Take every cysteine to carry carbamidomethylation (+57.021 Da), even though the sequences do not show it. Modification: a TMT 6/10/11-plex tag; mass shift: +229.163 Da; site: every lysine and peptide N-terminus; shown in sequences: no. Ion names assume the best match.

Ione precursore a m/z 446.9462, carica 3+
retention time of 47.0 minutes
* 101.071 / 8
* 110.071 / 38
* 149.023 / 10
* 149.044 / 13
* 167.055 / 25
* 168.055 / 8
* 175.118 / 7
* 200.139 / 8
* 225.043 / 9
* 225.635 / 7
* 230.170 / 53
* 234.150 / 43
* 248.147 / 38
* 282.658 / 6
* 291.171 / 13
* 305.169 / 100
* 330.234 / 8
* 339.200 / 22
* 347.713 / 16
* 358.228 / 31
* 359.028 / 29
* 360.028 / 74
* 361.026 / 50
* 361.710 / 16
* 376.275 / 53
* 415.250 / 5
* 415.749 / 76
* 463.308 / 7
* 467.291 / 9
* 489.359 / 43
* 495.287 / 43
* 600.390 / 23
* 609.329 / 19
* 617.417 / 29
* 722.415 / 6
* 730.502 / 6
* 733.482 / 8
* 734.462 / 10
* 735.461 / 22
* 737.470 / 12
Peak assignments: 376.275 (y1), 489.359 (y2), 617.417 (y3), 730.502 (y4), 358.228 (b1), 495.287 (b2), 248.147 (b2^2), 609.329 (b3), 305.169 (b3^2), 722.415 (b4), 361.710 (b4^2), 600.390 (y3-NH3), 330.234 (a1), 467.291 (a2), 101.071 (imm. Q), 110.071 (imm. H), 230.170 (tag ion)
Likeliest peptide: QHNIQLK
Conf.: 0.99
Lower-ranked matches: none found
Molecular formula: C54[13C]8H105N15[15N]2O15 | Mass error: -1.3 ppm | Intensity explained: 52% | Bonds covered: 6 of 6 | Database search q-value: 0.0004 | Measured neutral mass: 1337.817 Da | Order not shown by the fragments: none

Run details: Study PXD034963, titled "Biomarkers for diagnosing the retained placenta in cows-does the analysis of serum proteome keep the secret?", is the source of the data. Organism: Bos taurus. Experimental condition: material: serum; time: 12-24 h after calving; mixed groups: retained placenta and physiologic puerperium samples plus pooled internal standard. The protein sample was treated with trypsin for digestion. Measured on Q Exactive.